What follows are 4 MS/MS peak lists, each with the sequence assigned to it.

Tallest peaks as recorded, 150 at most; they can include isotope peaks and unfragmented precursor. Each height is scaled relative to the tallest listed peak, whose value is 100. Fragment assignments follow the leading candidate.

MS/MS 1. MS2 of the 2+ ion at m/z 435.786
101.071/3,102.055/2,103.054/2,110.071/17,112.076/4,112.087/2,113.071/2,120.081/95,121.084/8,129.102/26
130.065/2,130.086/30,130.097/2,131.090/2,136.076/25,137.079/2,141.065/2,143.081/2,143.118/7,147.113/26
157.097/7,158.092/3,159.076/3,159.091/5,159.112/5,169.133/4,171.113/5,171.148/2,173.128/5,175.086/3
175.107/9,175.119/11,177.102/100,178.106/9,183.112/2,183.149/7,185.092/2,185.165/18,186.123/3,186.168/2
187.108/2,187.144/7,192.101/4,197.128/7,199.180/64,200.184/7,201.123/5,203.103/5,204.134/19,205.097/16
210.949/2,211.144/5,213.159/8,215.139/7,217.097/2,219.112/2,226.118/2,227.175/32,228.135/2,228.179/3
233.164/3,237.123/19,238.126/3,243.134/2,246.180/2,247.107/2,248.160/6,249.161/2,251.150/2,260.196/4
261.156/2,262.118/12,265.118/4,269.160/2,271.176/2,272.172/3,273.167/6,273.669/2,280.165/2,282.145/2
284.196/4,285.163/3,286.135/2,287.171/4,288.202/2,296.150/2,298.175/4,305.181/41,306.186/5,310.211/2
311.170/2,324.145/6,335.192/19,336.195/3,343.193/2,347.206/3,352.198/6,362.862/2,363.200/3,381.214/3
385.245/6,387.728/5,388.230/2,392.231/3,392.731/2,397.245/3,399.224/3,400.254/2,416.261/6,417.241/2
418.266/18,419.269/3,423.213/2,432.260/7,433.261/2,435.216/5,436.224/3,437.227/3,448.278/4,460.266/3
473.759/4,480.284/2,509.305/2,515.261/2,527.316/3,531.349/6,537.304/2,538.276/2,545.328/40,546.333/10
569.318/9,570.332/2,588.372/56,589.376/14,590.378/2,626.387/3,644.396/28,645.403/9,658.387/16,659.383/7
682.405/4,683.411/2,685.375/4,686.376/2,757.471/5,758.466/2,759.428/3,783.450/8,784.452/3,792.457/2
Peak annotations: 129.102 is y1-H2O | 130.086 is y1-NH3 | 131.090 is y1-NH3 13C | 147.113 is y1 | 199.180 is a2 | 200.184 is a2 13C | 227.175 is b2 | 228.179 is b2 13C | 248.160 is y2 | 273.167 is y5(2+) | 273.669 is y5(2+) 13C | 280.165 is int PLS-H2O | 298.175 is int PLS | 310.211 is int IVP | 335.192 is y3 | 336.195 is y3 13C | 397.245 is int VPLS | 399.224 is int PLST | 448.278 is y4 | 527.316 is y5-H2O | 545.328 is y5 | 546.333 is y5 13C | 626.387 is y6-H2O | 644.396 is y6 | 645.403 is y6 13C
Peptide call: LIVPLSTK
Confidence in the match: very high, 99%
Mods: none
Monoisotopic mass: 869.5586 Da
Backbone bonds with an ion: 6 of 7
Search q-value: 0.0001
Protein match: Protein MAK16 homolog (Rbm13, Q9W3B2)
Residues whose order the peaks leave open: none

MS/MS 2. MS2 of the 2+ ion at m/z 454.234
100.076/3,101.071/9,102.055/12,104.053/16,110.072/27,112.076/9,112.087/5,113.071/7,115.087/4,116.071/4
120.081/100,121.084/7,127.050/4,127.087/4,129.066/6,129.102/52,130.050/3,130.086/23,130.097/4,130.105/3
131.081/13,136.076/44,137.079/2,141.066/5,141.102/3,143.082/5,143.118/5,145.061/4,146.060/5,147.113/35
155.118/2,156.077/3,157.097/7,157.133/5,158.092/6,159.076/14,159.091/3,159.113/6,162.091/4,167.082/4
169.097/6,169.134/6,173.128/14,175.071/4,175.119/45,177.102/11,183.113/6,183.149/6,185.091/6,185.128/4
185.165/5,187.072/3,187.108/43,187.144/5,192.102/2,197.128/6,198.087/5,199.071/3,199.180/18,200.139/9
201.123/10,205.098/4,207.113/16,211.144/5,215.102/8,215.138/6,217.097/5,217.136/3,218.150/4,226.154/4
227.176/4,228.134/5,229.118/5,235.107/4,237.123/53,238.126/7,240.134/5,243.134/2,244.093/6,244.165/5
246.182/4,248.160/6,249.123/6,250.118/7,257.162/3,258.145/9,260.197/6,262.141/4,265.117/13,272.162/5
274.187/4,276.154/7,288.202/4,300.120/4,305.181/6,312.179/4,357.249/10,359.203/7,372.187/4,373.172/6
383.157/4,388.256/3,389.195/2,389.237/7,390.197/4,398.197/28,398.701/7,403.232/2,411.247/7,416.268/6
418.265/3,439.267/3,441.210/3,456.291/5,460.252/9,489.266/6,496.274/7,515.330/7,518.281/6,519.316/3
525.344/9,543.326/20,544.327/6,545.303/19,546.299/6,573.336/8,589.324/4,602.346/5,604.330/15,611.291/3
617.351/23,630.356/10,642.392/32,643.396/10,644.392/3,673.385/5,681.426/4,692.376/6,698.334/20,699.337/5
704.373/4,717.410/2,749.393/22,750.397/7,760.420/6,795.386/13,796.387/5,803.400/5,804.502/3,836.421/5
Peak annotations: 101.071 is Q immonium | 102.055 is E immonium | 112.087 is R-NH3 immonium | 120.081 is F immonium | 121.084 is F immonium 13C | 131.081 is a2 | 141.066 is b2-H2O | 158.092 is y1-NH3 | 159.076 is b2 | 175.119 is y1 | 198.087 is b3-H2O | 288.202 is y2 | 545.303 is y4 | 692.376 is y5 | 749.393 is y6 | 750.397 is y6 13C | 836.421 is y7
Peptide call: ASGFEQLR
Confidence in the match: very high, 99%
Mods: none
Monoisotopic mass: 906.4559 Da
Backbone bonds with an ion: 6 of 7
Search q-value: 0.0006
Protein match: GM14169p (Mad1, Q95S25)
Residues whose order the peaks leave open: E5-Q6

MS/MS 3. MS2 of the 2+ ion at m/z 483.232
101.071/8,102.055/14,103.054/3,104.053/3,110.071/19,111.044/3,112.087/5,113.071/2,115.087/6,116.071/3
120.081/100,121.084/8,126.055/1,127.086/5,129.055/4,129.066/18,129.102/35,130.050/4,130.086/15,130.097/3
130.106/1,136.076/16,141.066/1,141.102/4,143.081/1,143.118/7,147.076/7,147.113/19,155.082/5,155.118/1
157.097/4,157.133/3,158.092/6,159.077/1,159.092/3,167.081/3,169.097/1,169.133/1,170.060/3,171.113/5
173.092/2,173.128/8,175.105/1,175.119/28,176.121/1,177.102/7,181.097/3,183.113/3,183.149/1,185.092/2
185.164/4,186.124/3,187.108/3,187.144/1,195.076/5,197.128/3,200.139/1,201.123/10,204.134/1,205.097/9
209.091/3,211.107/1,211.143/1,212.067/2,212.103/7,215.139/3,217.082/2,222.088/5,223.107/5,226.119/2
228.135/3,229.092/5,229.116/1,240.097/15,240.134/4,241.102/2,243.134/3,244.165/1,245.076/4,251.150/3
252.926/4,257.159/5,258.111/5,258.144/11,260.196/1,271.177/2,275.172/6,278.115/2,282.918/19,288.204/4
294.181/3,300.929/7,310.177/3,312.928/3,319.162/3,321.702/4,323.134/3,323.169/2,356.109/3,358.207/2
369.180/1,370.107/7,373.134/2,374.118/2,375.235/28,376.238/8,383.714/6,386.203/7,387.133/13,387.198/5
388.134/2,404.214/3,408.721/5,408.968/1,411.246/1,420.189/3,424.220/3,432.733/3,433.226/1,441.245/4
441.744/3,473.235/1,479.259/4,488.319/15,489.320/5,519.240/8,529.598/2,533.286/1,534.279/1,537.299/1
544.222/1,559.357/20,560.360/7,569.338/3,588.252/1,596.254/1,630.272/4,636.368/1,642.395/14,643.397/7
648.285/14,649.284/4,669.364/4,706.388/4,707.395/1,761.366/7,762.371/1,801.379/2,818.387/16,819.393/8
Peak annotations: 101.071 is Q immonium | 102.055 is E immonium | 120.081 is F immonium | 121.084 is F immonium 13C | 129.102 is y1-H2O | 130.086 is y1-NH3 | 147.113 is y1 | 177.102 is a2 | 205.097 is b2 | 257.159 is y2-H2O | 258.144 is y2-NH3 | 275.172 is y2 | 356.109 is int EDE-H2O | 373.134 is int DEQ | 374.118 is int EDE | 386.203 is y3-H2O | 404.214 is y3 | 519.240 is y4 | 630.272 is y5-H2O | 648.285 is y5 | 649.284 is y5 13C | 761.366 is y6 | 762.371 is y6 13C | 818.387 is y7 | 819.393 is y7 13C
Peptide call: FGIEDEQK
Confidence in the match: very high, 99%
Mods: none
Monoisotopic mass: 964.4502 Da
Backbone bonds with an ion: 7 of 7
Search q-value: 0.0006
Protein match: tRNA selenocysteine-associated protein 1 (Secp43, Q8SXG7)
Residues whose order the peaks leave open: none

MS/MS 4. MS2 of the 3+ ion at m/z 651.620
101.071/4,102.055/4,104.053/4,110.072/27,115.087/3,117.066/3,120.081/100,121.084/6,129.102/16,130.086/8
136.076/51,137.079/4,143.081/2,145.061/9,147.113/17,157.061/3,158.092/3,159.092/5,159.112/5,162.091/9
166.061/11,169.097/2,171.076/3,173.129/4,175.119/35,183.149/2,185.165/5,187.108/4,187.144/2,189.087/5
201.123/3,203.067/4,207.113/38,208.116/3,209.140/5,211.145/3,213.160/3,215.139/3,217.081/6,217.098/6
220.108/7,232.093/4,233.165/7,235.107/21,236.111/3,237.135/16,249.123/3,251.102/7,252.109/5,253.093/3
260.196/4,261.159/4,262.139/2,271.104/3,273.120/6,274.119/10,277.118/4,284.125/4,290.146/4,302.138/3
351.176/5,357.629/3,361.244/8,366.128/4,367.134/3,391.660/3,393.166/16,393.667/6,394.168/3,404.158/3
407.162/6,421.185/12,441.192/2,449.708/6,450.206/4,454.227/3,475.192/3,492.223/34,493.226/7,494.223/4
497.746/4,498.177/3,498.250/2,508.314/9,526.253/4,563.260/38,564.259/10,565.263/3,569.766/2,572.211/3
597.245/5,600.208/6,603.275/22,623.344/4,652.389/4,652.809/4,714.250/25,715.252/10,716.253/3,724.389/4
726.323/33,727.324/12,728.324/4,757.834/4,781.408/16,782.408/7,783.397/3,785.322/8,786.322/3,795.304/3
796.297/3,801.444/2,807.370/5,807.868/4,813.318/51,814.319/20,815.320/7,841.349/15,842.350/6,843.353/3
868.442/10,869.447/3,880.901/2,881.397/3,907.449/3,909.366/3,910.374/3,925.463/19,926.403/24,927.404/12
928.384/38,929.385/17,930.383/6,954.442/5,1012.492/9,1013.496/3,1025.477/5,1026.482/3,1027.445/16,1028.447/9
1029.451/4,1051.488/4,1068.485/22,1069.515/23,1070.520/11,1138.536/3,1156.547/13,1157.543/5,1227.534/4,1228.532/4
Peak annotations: 104.053 is M immonium | 110.072 is H immonium | 115.087 is int AA-CO | 136.076 is Y immonium | 137.079 is Y immonium 13C | 143.081 is int AA | 158.092 is y1-NH3 | 159.112 is int VS-CO | 169.097 is int VS-H2O | 175.119 is y1 | 185.165 is int VI-CO | 187.108 is int VS | 189.087 is a2 | 203.067 is int SD | 207.113 is int YA-CO | 208.116 is int YA-CO 13C | 213.160 is int VI | 217.081 is b2 | 235.107 is int YA | 236.111 is int YA 13C | 252.109 is int HN | 253.093 is int DH | 273.120 is y2-NH3 | 274.119 is int AAM | 290.146 is y2 | 351.176 is int HNV | 357.629 is b6(2+) | 366.128 is int SDY | 367.134 is int DHN | 404.158 is y3-NH3 | 407.162 is b7(2+) | 421.185 is y3 | 475.192 is y4-NH3 | 492.223 is y4 | 493.226 is y4 13C | 498.177 is int MDHN | 563.260 is y5 | 564.259 is y5 13C | 565.263 is y5 13C2 | 572.211 is a5 | 600.208 is b5 | 714.250 is b6 | 715.252 is b6 13C | 716.253 is b6 13C2 | 726.323 is y6 | 727.324 is y6 13C | 728.324 is y6 13C2 | 757.834 is b14-H2O(2+) | 785.322 is a7 | 786.322 is a7 13C | 795.304 is b7-H2O | 796.297 is b7-NH3 | 813.318 is b7 | 814.319 is b7 13C | 815.320 is b7 13C2 | 841.349 is y7 | 842.350 is y7 13C | 843.353 is y7 13C2 | 910.374 is y8-H2O | 926.403 is b8 | 927.404 is b8 13C | 928.384 is y8 | 929.385 is y8 13C | 930.383 is y8 13C2 | 1025.477 is b9 | 1026.482 is b9 13C | 1027.445 is y9 | 1028.447 is y9 13C | 1029.451 is y9 13C2 | 1227.534 is b11 | 1228.532 is b11 13C
Peptide call: TDMDHNVIVSDYAAMDR
Confidence in the match: very high, 99%
Mods: none
Monoisotopic mass: 1951.8404 Da
Backbone bonds with an ion: 13 of 16
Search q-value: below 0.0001
Protein match: T-complex protein 1 subunit delta (CCT4, Q9VK69)
Residues whose order the peaks leave open: T1-D2, M3-H5

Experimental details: Taxon: Drosophila melanogaster. The enzyme used for digestion was trypsin. Mass spectrometer Q Exactive, fragmentation HCD.